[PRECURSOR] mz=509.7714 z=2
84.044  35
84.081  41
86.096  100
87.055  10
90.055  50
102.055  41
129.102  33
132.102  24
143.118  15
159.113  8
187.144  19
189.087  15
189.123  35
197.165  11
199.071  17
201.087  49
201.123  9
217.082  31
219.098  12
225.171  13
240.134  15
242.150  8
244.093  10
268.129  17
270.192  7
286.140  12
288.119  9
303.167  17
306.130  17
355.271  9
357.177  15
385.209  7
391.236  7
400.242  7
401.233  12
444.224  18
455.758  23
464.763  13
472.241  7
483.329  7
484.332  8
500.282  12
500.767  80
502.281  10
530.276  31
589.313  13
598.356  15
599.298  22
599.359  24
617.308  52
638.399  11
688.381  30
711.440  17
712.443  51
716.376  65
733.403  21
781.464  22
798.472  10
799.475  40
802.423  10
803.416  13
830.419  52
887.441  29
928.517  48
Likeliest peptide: RIMESVNGL (0.99)
Mods: none; Calculated mass: 1017.5277 Da; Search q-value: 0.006; Protein match: Superkiller complex protein 2 (SKIC2, Q15477); Residues: 828-836; Organism: Homo sapiens; Observed mass: 1017.528 Da
Fragment assignments: 132.102 (y1 +L), 189.123 (y2 +G), 303.167 (y3 +N), 270.192 (b2 +RI), 401.233 (b3 +M), 530.276 (b4 +E), 617.308 (b5 +S), 716.376 (b6 +V), 830.419 (b7 +N), 887.441 (b8 +G), 444.224 (b8²⁺), 286.140 (y3-NH3), 385.209 (y4-NH3), 472.241 (y5-NH3), 599.298 (b5-H2O), 502.281 (a4), 589.313 (a5), 688.381 (a6), 802.423 (a7), 500.767 (p-H2O²⁺), 84.044 (immonium E-H2O), 86.096 (immonium L/I), 87.055 (immonium N), 102.055 (immonium E)
Probably mixed in: KLLQDISEA (2+), giving 90.055 (y1), 219.098 (y2), 306.130 (y3), 355.271 (b3), 483.329 (b4), 598.356 (b5), 711.440 (b6), 798.472 (b7)

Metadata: The material is from Homo sapiens. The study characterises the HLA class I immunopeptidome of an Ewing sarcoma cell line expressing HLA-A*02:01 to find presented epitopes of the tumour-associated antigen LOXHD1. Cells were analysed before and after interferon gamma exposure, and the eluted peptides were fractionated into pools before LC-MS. Experimental condition: run type: fraction series; strain: SK-N-MC expressing HLA-A*02:01; material: cells; health: Ewing sarcoma; treatment: interferon gamma; dose: 100 IU/mL; time: 24 h; extract: HLA class I peptides (bb7.2 immunoprecipitation); fraction: 7. Digestion: none; peptides measured without protease treatment. The measurements used Orbitrap Fusion as the mass spectrometer and HCD for fragmentation.